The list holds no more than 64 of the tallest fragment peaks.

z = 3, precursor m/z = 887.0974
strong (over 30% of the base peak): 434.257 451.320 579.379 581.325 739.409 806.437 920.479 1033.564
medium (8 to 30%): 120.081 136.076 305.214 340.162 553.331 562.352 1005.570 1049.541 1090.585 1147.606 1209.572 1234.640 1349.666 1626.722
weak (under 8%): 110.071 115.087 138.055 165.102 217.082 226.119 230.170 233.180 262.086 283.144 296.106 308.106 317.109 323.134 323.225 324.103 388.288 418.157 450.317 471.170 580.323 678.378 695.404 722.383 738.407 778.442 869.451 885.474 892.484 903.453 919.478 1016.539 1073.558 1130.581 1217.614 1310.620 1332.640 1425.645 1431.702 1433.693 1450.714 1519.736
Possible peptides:
  [TMTpro]-EFPQNLGGSDTC[Carbamidomethyl]YFC[Carbamidomethyl]QK[TMTpro], probability 99%
Mods: a TMTpro tag on the N-terminus, carbamidomethylation on C12, carbamidomethylation on C15 and a TMTpro tag on K17; Formula: C104[13C]14H177N25[15N]4O36S2; Theoretical neutral mass: 2658.2704 Da; Bonds covered: 15 of 16; Measured neutral mass: 2658.270 Da; Stretches of unproven order: Y13-F14
Fragment annotation: F immonium at 120.08 | Y immonium at 136.08 | int DT at 217.08 | int PQ at 226.12 | int TC[Carbamidomethyl] at 262.09 | int C[Carbamidomethyl]Y-CO at 296.11 | intact tag at 305.21 | int FC[Carbamidomethyl] at 308.11 | int GGSD at 317.11 | int C[Carbamidomethyl]Y at 324.10 | int PQN at 340.16 | b_1 at 434.26 | y_1 at 451.32 | int C[Carbamidomethyl]YF at 471.17 | a_2 at 553.33 | y_2-NH3 at 562.35 | y_2 at 579.38 | b_2 at 581.33 | b_3 at 678.38 | y_3-NH3 at 722.38 | y_3 at 739.41 | a_4 at 778.44 | b_4 at 806.44 | y_4-NH3 at 869.45 | a_5 at 892.48 | b_5-NH3 at 903.45 | b_5 at 920.48 | a_6 at 1005.57 | b_6-NH3 at 1016.54 | b_6 at 1033.56 | y_5 at 1049.54 | b_7-NH3 at 1073.56 | b_7 at 1090.59 | b_8-NH3 at 1130.58 | b_8 at 1147.61 | y_6 at 1209.57 | b_9-NH3 at 1217.61 | b_9 at 1234.64 | y_7 at 1310.62 | b_10-NH3 at 1332.64 | b_10 at 1349.67 | y_8 at 1425.65 | b_11-NH3 at 1433.69 | b_11 at 1450.71 | y_11 at 1626.72

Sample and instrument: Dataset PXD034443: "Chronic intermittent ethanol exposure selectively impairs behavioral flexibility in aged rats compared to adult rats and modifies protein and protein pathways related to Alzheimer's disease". The sample was obtained from Rattus norvegicus. The digesting enzyme was trypsin. Acquisition instrument: Q Exactive HF.